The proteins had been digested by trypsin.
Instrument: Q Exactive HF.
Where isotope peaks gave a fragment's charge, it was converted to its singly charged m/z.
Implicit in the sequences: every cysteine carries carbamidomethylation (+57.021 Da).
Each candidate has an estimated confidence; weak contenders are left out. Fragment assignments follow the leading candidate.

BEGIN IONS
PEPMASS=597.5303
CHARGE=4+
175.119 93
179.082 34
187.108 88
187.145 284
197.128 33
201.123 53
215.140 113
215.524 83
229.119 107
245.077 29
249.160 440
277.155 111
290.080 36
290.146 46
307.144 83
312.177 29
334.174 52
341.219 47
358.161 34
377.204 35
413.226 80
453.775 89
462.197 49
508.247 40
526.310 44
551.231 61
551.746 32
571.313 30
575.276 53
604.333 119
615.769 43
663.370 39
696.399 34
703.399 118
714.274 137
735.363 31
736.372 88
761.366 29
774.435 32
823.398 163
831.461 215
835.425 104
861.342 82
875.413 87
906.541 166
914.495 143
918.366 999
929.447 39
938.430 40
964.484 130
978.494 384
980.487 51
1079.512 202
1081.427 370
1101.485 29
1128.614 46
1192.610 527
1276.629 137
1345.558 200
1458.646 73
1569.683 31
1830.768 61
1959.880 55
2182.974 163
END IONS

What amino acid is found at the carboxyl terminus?
R, arginine.

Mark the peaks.
| m/z | ion |
|---|---|
| 175.119 | y1+ |
| 312.177 | y2+ |
| 413.226 | y3+ |
| 526.310 | y4+ |
| 663.370 | y5+ |
| 823.398 | y6+ |
| 938.430 | y7+ |
| 1101.485 | y8+ |
| 615.769 | y9++ |
| 1345.558 | y10+ |
| 1458.646 | y11+ |
| 1830.768 | y14+ |
| 187.108 | b2+ |
| 929.447 | b8+ |
| 1569.683 | y12-NH3+ |
| 2182.974 | y17-H2O+ |

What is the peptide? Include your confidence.
SVEIKEDQIDEYDCHLTHR - high

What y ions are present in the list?
y1, y2, y3, y4, y5, y6, y7, y8, y9, y10, y11 and y14.

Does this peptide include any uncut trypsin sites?
The chain stayed uncut after K5, which makes 1.

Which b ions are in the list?
b2 and b8.